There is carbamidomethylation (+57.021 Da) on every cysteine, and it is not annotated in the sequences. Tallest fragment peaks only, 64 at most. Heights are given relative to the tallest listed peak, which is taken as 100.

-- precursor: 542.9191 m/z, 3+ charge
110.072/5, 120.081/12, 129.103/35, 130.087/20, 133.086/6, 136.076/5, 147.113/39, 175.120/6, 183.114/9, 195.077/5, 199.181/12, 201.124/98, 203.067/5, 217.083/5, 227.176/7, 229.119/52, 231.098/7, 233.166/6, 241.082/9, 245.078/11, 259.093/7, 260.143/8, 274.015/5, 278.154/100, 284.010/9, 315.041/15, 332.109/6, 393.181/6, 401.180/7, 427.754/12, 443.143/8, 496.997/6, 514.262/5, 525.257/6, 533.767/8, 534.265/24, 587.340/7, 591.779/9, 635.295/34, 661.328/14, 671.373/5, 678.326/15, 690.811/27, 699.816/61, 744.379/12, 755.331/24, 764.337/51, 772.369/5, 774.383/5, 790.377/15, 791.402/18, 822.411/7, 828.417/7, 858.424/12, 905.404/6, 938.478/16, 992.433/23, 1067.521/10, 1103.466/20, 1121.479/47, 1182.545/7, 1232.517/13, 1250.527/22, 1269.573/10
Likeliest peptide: VEESDEFIREDMK
Posterior probability: 0.99
Modifications: none
Precursor error: +6.9 ppm
Intensity explained: 67%
Source protein: Stromal interaction molecule 2 (STIM2, Q9P246)
Taxon: Homo sapiens
Neutral mass: 1625.735 Da
Interpreted peaks: 120.081: Imm-F, 129.103: y1-H2O, 130.087: y1-NH3, 147.113: y1, 201.124: a2, 203.067: int(SD), 217.083: int(ES), 229.119: b2, 231.098: int(EE-CO), 241.082: int(EE-H2O), 245.078: int(DE), 259.093: int(EE), 260.143: y2-H2O, 278.154: y2, 332.109: int(ESD), 393.181: y3, 401.180: int(RED), 514.262: int(IRED), 525.257: y8-H2O^2, 534.265: y8^2, 591.779: y9^2, 635.295: y10^2, 678.326: y5, 690.811: y11-H2O^2, 699.816: y11^2, 755.331: y12-H2O^2, 764.337: y12^2, 774.383: y6-NH3, 938.478: y7, 1067.521: y8, 1182.545: y9, 1269.573: y10

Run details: The sample originates from Homo sapiens. Tandem mass spectra were obtained by HCD.